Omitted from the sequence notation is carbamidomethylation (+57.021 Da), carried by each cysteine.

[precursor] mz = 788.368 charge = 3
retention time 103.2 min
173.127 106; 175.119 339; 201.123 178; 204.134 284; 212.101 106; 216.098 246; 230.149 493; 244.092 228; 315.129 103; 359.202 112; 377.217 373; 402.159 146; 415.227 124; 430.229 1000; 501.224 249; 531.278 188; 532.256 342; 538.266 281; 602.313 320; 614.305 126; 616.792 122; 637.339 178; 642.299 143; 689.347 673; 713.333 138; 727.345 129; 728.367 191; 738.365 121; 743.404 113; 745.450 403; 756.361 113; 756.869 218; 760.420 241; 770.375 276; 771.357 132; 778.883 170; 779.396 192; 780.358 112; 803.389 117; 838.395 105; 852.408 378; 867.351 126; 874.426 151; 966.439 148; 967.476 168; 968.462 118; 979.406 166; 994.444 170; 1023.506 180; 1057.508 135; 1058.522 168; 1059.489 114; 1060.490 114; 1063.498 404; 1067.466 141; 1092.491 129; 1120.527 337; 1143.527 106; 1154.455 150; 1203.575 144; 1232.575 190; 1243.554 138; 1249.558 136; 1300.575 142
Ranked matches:
  TKFPYTTQM(+15.99)EGPNYSATPEGK [very high, 99%]
Modifications: oxidation on M9
Molecular formula: C104H155N25O36S
Share of listed intensity explained: 45%
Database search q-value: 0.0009
Measured neutral mass: 2362.082 Da
Order not shown by the fragments: T1-K2, P4-Y5, T6-Q8, P18-E19, G20-K21
Peak annotations: 204.134 [y2]; 212.101 [PN internal]; 230.149 [b2]; 359.202 [b3-H2O]; 377.217 [b3]; 430.229 [y4]; 531.278 [y5]; 532.256 [y10²⁺]; 602.313 [y6]; 637.339 [b5]; 689.347 [y7]; 852.408 [y8]; 966.439 [y9]; 967.476 [b8]; 1063.498 [y10]; 1067.466 [y19²⁺]; 1120.527 [y11]; 1243.554 [b10]; 1249.558 [y12]; 1300.575 [b11]

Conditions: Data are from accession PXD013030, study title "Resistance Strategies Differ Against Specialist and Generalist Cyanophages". Experimental condition: organism: Synechococcus; treatment: cyanophage infection. Digestion: trypsin. Fragmentation: HCD; instrument: Q Exactive.